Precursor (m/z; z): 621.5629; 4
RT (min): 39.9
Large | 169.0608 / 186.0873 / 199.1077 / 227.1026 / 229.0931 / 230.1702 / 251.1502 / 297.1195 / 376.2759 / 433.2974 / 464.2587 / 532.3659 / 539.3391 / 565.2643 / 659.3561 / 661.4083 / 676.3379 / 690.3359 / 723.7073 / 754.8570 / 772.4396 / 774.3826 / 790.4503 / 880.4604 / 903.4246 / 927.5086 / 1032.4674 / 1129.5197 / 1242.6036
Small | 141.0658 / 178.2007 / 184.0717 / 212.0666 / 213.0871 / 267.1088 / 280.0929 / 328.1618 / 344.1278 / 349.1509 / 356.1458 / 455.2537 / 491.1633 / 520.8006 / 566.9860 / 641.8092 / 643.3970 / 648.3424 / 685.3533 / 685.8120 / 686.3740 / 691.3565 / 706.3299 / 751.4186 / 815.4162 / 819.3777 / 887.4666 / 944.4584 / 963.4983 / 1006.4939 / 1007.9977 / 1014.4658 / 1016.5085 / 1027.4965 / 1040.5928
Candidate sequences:
1) EGQPEEDGK[+229.1629]EDLHEEVGK[+229.1629] (prob. 99%)
PTMs: a TMT 6/10/11-plex tag on K9 and a TMT 6/10/11-plex tag on K18; Molecular formula: C99[13C]8H169N25[15N]2O40; Share of listed intensity explained: 61%; Bonds covered: 11 of 17; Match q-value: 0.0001; Source protein: High mobility group nucleosome-binding domain-containing protein 5 (Hmgn5, Q9JL35); Residues: 237-254; Residues whose order the peaks leave open: E1-Q3, E6-D7, G8-D11
Fragment matches: 169.0608 -> b2-H2O, 186.0873 -> GQ internal, 199.1077 -> PE-CO internal, 227.1026 -> PE internal, 230.1702 -> whole tag, 251.1502 -> LH internal, 267.1088 -> HE internal, 297.1195 -> b3-H2O, 356.1458 -> PEE internal, 376.2759 -> y1, 433.2974 -> y2, 455.2537 -> y6-H2O^2, 464.2587 -> y6^2, 520.8006 -> y7^2, 532.3659 -> y3, 565.2643 -> b13^3, 566.9860 -> y11^3, 643.3970 -> y4-H2O, 648.3424 -> y13^3, 659.3561 -> EDGK[+229.1629] internal, 661.4083 -> y4, 691.3565 -> y14^3, 723.7073 -> y15^3, 772.4396 -> y5-H2O, 790.4503 -> y5, 927.5086 -> y6, 963.4983 -> y13-NH3^2, 1040.5928 -> y7

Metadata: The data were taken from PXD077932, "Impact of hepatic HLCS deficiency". The biological source of the sample is Mus musculus. The sample: run type: fraction series; material: liver; genotype: Hlcs floxed; time: 24 h fasted; tmt mix: eGFP-injected control and iCre-injected Hlcs liver knockout; fraction: 15. The peptides come from proteins digested with trypsin. Instrument used: Orbitrap Fusion Lumos. Fragmentation used: HCD.